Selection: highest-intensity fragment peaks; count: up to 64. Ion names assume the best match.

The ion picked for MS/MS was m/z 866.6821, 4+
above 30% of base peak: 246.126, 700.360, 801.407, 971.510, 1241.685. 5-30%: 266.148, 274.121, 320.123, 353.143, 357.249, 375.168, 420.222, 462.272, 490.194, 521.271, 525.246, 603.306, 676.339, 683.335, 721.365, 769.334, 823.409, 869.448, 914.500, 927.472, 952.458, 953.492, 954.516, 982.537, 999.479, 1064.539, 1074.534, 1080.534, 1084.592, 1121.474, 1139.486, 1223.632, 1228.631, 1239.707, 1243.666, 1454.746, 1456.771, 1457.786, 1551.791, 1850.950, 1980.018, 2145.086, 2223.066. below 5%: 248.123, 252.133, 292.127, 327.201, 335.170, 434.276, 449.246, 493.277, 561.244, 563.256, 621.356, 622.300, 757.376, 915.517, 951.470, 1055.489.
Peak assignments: 252.133 (PPG internal); 266.148 (PPA internal); 274.121 (AAM internal); 420.222 (PAPPG internal); 462.272 (PPAPV internal); 521.271 (PPGTPA internal); 525.246 (b_6); 603.306 (y_5); 622.300 (b_7); 683.335 (y_6-NH3); 700.360 (y_6); 721.365 (b_8); 801.407 (y_7); 914.500 (y_8); 953.492 (y_9-H2O); 971.510 (y_9); 1084.592 (y_10); 1223.632 (b_14-H2O); 1454.746 (y_14); 2223.066 (y_22)
Sequence: GAMPPAPVPPGTPAPPGPAAMM[Oxidation]PDGTLGLTPPTTER
Reliability: 0.45
Runners-up: GAMPPAPVPPGTPAPPGPAAM[Oxidation]MPDGTLGLTPPTTER, 0.45
The site of the modification is ambiguous.
Neutral mass: 3462.699 Da

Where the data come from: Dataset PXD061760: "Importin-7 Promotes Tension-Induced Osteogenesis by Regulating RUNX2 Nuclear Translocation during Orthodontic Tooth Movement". Sampled organism(s): Rattus norvegicus. The study asks how the nuclear transport receptor importin-7 (IPO7) promotes tension-induced osteogenesis during orthodontic tooth movement. Rat bone marrow mesenchymal stem cells (BMSCs) under cyclic tensile strain were lysed, IPO7 was immunoprecipitated with an IgG control, and the co-precipitated proteins were identified by LC-MS/MS. Sample details: material: bone marrow mesenchymal stem cells (lysate); pull-down: anti-IPO7 antibody; extract: immunoprecipitate. Proteins were subjected to digestion with trypsin. Instrument used: Q Exactive. Fragments with a clear isotope pattern were recalculated as singly charged ions.